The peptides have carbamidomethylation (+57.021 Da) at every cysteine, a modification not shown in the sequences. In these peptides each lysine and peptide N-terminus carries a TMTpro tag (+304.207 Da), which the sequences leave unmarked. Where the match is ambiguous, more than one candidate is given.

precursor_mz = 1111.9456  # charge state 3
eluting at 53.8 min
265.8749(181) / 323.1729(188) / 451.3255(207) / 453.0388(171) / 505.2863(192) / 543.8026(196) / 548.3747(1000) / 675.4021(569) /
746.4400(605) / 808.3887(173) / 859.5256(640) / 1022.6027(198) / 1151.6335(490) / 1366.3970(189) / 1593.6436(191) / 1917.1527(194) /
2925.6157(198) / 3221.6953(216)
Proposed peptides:
- AEVAAIYEPPQIGTQNSLELLEDPK - 0.90
Explained intensity: 64%
Bonds covered: 6 of 24
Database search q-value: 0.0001
From protein: Nuclear protein localization protein 4 homolog (Nploc4, P60670)
Location: 268-292
Neutral mass: 3332.815 Da
Order not fixed by the main ion series: A1-A4, Y7-E8, P9-D23
Peak assignments:
y2: 548.3747
b6: 859.5256
b5: 746.4400
b4: 675.4021
b8: 1151.6335
y1: 451.3255
PPQ internal: 323.1729

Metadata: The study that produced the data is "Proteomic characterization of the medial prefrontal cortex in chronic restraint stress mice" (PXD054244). Sampled organism(s): Mus musculus. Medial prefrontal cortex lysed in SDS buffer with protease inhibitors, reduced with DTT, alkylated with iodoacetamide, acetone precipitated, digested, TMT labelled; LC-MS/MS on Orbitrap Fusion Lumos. Sample conditions: material: medial prefrontal cortex. Enzyme used for proteolysis: trypsin. Note that the instrument was Orbitrap Fusion Lumos.